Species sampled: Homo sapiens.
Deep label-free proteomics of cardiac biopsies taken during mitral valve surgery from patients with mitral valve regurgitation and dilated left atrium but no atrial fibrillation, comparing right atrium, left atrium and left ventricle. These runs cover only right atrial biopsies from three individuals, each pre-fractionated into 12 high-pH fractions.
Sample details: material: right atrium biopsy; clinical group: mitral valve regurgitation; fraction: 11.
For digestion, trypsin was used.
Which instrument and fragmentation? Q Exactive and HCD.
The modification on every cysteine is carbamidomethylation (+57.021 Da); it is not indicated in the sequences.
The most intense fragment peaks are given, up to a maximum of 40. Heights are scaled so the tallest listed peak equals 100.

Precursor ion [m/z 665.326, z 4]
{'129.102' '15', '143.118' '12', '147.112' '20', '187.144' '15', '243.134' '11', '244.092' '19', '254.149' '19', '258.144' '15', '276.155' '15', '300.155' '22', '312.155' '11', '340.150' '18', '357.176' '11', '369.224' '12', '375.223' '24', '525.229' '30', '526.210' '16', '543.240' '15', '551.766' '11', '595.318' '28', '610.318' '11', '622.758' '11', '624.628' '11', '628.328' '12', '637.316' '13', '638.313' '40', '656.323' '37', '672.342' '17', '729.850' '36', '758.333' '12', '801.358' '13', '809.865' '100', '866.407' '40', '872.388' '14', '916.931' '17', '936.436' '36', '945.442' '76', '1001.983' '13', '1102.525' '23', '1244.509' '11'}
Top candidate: QDLEGLIGTLCDQIGHRDFDVEK [very high, 99%]
Mods: only the fixed ones | Calculated monoisotopic mass: 2657.2755 Da | Explained intensity: 81% | Backbone bonds with an ion: 15 of 22
Assignments:
809.865  y13^2
945.442  y16^2
866.407  y14^2
638.313  b6-H2O
656.323  b6
729.850  y12^2
936.436  y16-H2O^2
525.229  b5-H2O
375.223  y3
1102.525  y9
300.155  internal LEG
147.112  y1
244.092  b2
340.150  b3-NH3
672.342  y11^2
916.931  y15^2
526.210  b5-NH3
129.102  y1-H2O
543.240  b5
258.144  y2-H2O
276.155  y2
637.316  y5
1001.983  y17^2
801.358  y13-NH3^2
628.328  a6
243.134  internal LE
551.766  y9^2
357.176  b3